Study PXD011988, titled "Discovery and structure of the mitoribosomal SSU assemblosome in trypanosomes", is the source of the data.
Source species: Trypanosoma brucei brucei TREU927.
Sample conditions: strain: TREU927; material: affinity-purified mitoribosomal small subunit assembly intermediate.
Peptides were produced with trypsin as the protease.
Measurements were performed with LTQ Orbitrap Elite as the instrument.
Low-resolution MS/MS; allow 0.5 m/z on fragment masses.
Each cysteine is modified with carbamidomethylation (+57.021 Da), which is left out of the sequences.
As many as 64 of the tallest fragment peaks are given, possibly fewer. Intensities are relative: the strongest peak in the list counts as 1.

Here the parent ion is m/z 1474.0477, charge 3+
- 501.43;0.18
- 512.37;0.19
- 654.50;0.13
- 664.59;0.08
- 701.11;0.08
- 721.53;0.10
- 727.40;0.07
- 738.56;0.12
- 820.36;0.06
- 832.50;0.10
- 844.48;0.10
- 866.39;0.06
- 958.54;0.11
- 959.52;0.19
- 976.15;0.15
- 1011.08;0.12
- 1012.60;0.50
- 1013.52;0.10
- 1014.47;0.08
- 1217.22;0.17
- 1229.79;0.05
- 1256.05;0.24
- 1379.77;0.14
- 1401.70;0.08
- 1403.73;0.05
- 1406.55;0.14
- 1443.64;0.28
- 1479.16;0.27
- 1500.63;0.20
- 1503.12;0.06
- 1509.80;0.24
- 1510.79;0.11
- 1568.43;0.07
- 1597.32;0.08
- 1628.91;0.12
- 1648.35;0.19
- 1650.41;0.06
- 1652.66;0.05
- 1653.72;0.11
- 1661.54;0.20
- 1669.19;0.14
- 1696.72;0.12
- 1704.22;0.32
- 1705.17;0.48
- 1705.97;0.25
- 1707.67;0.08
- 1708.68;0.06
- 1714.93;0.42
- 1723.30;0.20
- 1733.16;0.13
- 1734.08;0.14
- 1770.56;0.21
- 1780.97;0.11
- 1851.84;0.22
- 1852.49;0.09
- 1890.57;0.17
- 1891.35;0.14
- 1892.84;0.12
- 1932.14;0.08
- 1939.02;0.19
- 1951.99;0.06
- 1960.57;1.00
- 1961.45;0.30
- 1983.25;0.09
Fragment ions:
501.43,y4
1012.60,y9
1509.80,y26^2
1723.30,y30^2
1401.70,b12
1704.22,b29^2
727.40,y6-18
1932.14,y17-18
1770.56,y31-18^2
958.54,b8-17
1013.52,y9 iso1
Hits:
- NIDLGWYLPTLDTCPIHSDEELMQVLHTDPGIEDPKEK selected as M+1 (long shot)
- NIDLGWYLPTLDTCPIHSDEELMQ[Deamidated]VLHTDPGIEDPKEK (long shot)
Either deamidation, or the instrument picked a heavier isotope.
Observed mass: 4419.121 Da (M+1 peak)